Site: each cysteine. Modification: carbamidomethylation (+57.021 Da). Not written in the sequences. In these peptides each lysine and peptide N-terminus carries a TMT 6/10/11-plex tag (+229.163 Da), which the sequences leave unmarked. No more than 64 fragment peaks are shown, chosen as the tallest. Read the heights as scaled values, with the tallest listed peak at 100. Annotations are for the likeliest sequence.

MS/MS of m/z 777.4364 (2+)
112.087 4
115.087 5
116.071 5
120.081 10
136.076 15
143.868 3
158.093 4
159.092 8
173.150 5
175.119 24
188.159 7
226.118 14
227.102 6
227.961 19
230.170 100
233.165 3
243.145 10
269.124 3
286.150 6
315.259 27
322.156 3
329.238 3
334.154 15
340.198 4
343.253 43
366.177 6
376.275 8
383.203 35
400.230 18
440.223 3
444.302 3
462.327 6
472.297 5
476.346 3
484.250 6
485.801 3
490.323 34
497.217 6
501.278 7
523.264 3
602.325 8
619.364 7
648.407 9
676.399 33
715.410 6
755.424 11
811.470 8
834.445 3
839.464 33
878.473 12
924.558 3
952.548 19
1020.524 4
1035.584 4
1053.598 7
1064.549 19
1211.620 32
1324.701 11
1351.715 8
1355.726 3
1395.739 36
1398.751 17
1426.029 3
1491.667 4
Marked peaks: {"immonium R-17": 112.087, "immonium F": 120.081, "immonium Y": 136.076, "y(1)-17": 158.093, "immonium W": 159.092, "y(1)": 175.119, "PQ internal": 226.118, "whole tag": 230.170, "y(2)-17": 286.150, "a(1)": 315.259, "FW internal": 334.154, "b(1)": 343.253, "y(3)-17": 383.203, "y(3)": 400.230, "a(2)": 462.327, "y(4)-17": 484.250, "b(2)": 490.323, "FWY internal": 497.217, "y(4)": 501.278, "y(5)": 602.325, "a(3)": 648.407, "b(3)": 676.399, "y(6)": 715.410, "a(4)": 811.470, "b(4)": 839.464, "y(7)": 878.473, "a(5)": 924.558, "b(5)": 952.548, "b(6)-18": 1035.584, "b(6)": 1053.598, "y(8)": 1064.549, "y(9)": 1211.620}
Likeliest peptide: LFWYLTTPQR
P(correct): 99%
Competing matches: n/a
Theoretical neutral mass: 1552.8605 Da
Bonds covered: 8 of 9
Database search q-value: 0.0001
Species: Drosophila melanogaster
Measured neutral mass: 1552.858 Da
Order not shown by the fragments: P8-Q9

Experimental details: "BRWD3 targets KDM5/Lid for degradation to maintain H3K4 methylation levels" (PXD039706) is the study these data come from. Sample: Drosophila melanogaster. The sample: material: embryos; time: 18-24 h after egg laying; extract: anti-HA immunoprecipitation; mixed conditions: BRWD3-HA IP and Oregon-R control IP, 3 replicates each. Proteolysis was carried out with trypsin. The instrument was Orbitrap Fusion, and the fragmentation method was HCD.